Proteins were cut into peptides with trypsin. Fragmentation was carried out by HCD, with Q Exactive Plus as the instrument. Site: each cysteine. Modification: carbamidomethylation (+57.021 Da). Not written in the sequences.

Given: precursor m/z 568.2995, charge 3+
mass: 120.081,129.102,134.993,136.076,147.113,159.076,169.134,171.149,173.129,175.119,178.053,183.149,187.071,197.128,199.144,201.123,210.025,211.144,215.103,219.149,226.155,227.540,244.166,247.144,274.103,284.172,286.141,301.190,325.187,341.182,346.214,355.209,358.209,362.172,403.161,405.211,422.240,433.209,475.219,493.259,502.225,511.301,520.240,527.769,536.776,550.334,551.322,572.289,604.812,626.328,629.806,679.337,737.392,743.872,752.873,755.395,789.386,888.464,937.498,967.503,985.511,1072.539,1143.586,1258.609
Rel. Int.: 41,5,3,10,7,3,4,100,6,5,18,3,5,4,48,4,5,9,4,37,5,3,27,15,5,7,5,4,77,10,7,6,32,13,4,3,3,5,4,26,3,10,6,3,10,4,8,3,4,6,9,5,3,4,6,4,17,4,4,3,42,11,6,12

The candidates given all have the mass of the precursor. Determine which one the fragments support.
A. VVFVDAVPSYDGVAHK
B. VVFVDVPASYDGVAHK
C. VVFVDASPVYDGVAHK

C, that is, VVFVDASPVYDGVAHK.

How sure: confident, 99%
Fragment assignments: 147.113 -> y1 +K, 284.172 -> y2 +H, 355.209 -> y3 +A, 511.301 -> y5 +GV, 626.328 -> y6 +D, 789.386 -> y7 +Y, 888.464 -> y8 +V, 985.511 -> y9 +P, 493.259 -> y9++, 1072.539 -> y10 +S, 536.776 -> y10++, 1143.586 -> y11 +A, 572.289 -> y11++, 1258.609 -> y12 +D, 629.806 -> y12++, 679.337 -> y13++ +V, 752.873 -> y14++ +F, 199.144 -> b2 +VV, 346.214 -> b3 +F, 129.102 -> y1-H2O, 967.503 -> y9-H2O, 527.769 -> y10-H2O++, 743.872 -> y14-H2O++, 171.149 -> a2, 159.076 -> internal AS, 169.134 -> internal PV-CO, 187.071 -> internal DA, 197.128 -> internal PV, 215.103 -> internal VD, 219.149 -> internal VF-CO, 247.144 -> internal VF, 274.103 -> internal DAS, 286.141 -> internal VDA, 362.172 -> internal FVD, 433.209 -> internal FVDA, 475.219 -> internal PVYD, 120.081 -> immonium F, 136.076 -> immonium Y